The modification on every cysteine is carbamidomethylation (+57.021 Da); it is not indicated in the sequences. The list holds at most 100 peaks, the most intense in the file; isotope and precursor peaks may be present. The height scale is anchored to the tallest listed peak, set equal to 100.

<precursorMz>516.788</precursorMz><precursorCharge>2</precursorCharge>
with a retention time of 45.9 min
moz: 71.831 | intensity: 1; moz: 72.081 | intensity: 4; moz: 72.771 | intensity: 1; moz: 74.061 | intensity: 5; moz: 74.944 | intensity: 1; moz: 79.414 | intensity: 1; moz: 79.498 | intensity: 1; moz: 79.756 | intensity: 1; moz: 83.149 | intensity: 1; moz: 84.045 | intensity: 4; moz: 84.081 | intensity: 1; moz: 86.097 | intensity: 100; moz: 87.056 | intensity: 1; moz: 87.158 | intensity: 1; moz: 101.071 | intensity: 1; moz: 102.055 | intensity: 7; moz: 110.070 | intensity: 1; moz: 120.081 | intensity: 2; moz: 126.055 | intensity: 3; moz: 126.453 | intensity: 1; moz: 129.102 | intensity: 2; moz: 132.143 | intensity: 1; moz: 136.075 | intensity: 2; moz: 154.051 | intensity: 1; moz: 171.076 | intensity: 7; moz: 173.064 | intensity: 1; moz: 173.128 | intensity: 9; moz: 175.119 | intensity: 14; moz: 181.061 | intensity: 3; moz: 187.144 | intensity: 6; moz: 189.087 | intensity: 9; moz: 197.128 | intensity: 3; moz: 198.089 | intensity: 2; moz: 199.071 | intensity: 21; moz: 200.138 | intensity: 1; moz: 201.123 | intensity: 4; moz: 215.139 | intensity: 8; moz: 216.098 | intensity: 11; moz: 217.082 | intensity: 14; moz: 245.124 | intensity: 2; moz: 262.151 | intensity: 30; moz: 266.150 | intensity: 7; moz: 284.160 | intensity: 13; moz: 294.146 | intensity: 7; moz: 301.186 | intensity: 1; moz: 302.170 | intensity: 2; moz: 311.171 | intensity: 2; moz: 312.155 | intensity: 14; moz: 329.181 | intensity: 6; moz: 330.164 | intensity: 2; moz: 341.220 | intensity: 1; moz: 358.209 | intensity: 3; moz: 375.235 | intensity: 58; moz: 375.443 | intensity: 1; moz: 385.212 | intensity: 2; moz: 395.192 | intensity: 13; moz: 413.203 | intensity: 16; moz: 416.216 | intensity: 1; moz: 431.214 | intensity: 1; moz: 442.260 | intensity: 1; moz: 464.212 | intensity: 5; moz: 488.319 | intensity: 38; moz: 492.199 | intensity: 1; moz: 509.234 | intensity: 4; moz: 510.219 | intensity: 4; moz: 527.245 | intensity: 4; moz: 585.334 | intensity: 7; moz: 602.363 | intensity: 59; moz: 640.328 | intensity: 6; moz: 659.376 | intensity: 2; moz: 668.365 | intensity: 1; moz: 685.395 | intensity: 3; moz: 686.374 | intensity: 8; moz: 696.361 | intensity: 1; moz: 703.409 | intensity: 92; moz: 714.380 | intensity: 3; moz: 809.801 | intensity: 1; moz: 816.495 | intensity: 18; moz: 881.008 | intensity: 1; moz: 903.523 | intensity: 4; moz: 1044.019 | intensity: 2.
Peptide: ESITNILSR (prob. 0.99)
Modified residues: none
Elemental formula: C43H77N13O16
Bonds covered: 8 of 8
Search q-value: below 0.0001
Protein: diacylglycerol O-acyltransferase (SMACR_04324, A0A8S9A6D7)
Protein positions: 435-443
Organism: Sordaria macrospora
Measured neutral mass: 1031.561 Da
Annotated peaks:
* 74.061 = imm. T
* 84.045 = imm. E-H2O
* 86.097 = imm. L/I
* 87.056 = imm. N
* 102.055 = a1
* 173.128 = internal SI-CO
* 175.119 = y1
* 187.144 = internal IT-CO
* 189.087 = a2
* 197.128 = internal IT-H2O
* 198.089 = internal TN-H2O
* 199.071 = b2-H2O
* 201.123 = internal SI
* 215.139 = internal IT
* 216.098 = internal TN
* 217.082 = b2
* 245.124 = y2-NH3
* 262.151 = y2
* 302.170 = a3
* 311.171 = internal ITN-H2O
* 312.155 = b3-H2O
* 329.181 = internal ITN
* 330.164 = b3
* 341.220 = internal NIL
* 358.209 = y3-NH3
* 375.235 = y3
* 413.203 = b4-H2O
* 416.216 = internal SITN
* 431.214 = b4
* 488.319 = y4
* 527.245 = b5-H2O
* 585.334 = y5-NH3
* 602.363 = y5
* 640.328 = b6-H2O
* 685.395 = y6-H2O
* 703.409 = y6
* 816.495 = y7
* 903.523 = y8

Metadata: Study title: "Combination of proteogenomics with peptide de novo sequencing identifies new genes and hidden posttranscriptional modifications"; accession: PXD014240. The sample was taken from Sordaria macrospora. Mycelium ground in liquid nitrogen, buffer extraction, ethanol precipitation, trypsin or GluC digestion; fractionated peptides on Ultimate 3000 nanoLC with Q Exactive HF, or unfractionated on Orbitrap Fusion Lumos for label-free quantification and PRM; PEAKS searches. Recorded for this sample: strain: R19027 (wild type); genotype: wild type; genome: PRJNA391581; material: mycelium; time: 7 days; medium: BMM liquid medium; method: trypsin digestion, pH 8. Enzyme: trypsin.